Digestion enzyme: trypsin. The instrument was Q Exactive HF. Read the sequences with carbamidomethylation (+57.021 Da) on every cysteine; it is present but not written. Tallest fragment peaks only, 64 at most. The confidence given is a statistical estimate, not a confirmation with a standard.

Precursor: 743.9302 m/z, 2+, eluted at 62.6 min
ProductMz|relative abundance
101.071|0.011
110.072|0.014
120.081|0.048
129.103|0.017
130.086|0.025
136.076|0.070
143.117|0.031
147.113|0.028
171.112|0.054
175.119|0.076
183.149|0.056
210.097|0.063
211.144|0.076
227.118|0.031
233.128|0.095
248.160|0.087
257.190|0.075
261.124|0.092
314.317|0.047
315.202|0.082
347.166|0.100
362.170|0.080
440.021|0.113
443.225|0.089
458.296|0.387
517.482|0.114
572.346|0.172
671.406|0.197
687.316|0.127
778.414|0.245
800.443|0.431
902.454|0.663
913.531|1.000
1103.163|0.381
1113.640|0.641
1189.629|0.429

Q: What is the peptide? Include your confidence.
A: LPYTVIEVNPLTK, 0.99

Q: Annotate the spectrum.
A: y1 147.113; y2 248.160; y4 458.296; y6 671.406; y7 800.443; y8 913.531; y10 1113.640; b2 211.144; y1-H2O 129.103; y1-NH3 130.086; a2 183.149; int PY-CO 233.128; int PY 261.124; int PYT 362.170; imm Y 136.076